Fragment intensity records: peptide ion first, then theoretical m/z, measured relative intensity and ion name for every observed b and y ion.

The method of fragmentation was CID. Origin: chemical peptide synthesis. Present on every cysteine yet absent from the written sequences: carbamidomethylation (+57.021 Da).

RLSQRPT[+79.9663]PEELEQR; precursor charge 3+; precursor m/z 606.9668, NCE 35
175.119 2 y1
270.192 2 b2
303.178 26 y2
321.196 14 b5^2+
357.224 2 b3
369.722 2 b6^2+
402.198 2 y6^2+
432.220 2 y3
450.725 16 y7^2+
460.229 14 b7^2+
485.283 4 b4
508.755 3 b8^2+
541.232 3 y8^2+
545.304 9 y4
573.277 8 b9^2+
589.758 28 y9^2+
637.798 7 b10^2+
641.384 1 b5
674.347 8 y5
694.340 5 b11^2+
738.437 1 b6
758.861 26 b12^2+
775.354 2 y12^2+
803.389 1 y6
822.891 6 b13^2+
831.896 4 y13^2+
900.442 100 y7
919.451 4 b7
1178.509 2 y9

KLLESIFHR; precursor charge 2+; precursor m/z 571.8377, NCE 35
175.119 100 y1
242.186 3 b2
286.176 3 b5^2+
312.178 3 y2
355.270 5 b3
394.706 2 y6^2+
451.248 5 y7^2+
459.246 10 y3
484.313 5 b4
507.790 10 y8^2+
659.362 19 y5
684.429 2 b6
788.405 19 y6
901.489 25 y7
968.556 7 b8
1014.573 12 y8

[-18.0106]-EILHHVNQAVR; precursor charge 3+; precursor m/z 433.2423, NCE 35
175.119 13 y1
225.123 3 b2
237.145 4 y4^2+
238.137 2 b4^2+
274.187 23 y2
294.167 5 y5^2+
306.666 12 b5^2+
338.207 4 b3
343.701 9 y6^2+
345.224 48 y3
356.200 19 b6^2+
412.230 64 y7^2+
413.222 57 b7^2+
473.283 46 y4
475.266 15 b4
477.251 29 b8^2+
480.760 100 y8^2+
512.770 15 b9^2+
537.302 18 y9^2+
562.304 5 b10^2+
587.326 56 y5
593.844 1 y10^2+
612.325 56 b5
686.394 13 y6
711.394 13 b6
823.453 6 y7
825.437 7 b7

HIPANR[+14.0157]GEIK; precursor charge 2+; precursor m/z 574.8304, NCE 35
251.150 36 b2
260.197 2 y2
445.236 2 b8^2+
449.759 7 y8^2+
501.778 6 b9^2+
506.301 4 y9^2+
730.421 2 y6
889.464 7 b8
898.510 100 y8
1011.595 1 y9

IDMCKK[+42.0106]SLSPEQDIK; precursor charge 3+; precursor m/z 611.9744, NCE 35
229.118 7 b2
260.197 22 y2
360.159 2 b3
365.193 31 y6^2+
375.224 1 y3
408.709 23 y7^2+
409.699 3 b6^2+
453.215 11 b7^2+
465.251 3 y8^2+
503.282 3 y4
508.767 2 y9^2+
509.757 39 b8^2+
520.189 7 b4
553.273 60 b9^2+
593.819 7 y10^2+
601.799 4 b10^2+
632.325 4 y5
648.284 2 b5
657.867 3 y11^2+
666.320 2 b11^2+
729.378 100 y6
730.350 25 b12^2+
737.882 10 y12^2+
787.863 28 b13^2+
803.402 48 y13^2+
816.410 76 y7
818.390 4 b6
844.405 6 b14^2+
860.916 22 y14^2+
905.422 9 b7
929.494 7 y8
1016.526 2 y9
1018.506 11 b8
1105.538 17 b9

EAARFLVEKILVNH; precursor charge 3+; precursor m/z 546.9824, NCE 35
156.077 11 y1
185.098 4 y3^2+
201.087 5 b2
214.616 2 b4^2+
241.640 5 y4^2+
270.120 26 y2
272.124 2 b3
298.182 7 y5^2+
344.692 5 b6^2+
362.229 28 y6^2+
369.188 38 y3
394.227 6 b7^2+
426.751 6 y7^2+
428.225 7 b4
458.748 10 b8^2+
476.285 17 y8^2+
482.272 100 y4
522.795 22 b9^2+
532.827 30 y9^2+
575.294 11 b5
579.338 63 b10^2+
595.356 96 y5
606.361 20 y10^2+
635.880 29 b11^2+
684.411 44 y11^2+
685.414 94 b12^2+
688.378 41 b6
719.930 32 y12^2+
723.451 30 y6
742.435 78 b13^2+
755.449 27 y13^2+
787.446 74 b7
852.494 18 y7
916.489 89 b8
951.562 5 y8
1044.584 18 b9
1157.668 1 b10

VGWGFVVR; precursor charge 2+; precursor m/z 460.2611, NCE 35
157.097 6 b2
175.119 8 y1
274.187 9 y2
343.176 20 b3
373.256 34 y3
382.216 100 y6^2+
400.198 18 b4
410.727 6 y7^2+
520.324 25 y4
547.266 10 b5
577.346 65 y5
646.335 5 b6
745.403 6 b7
763.425 27 y6
820.446 16 y7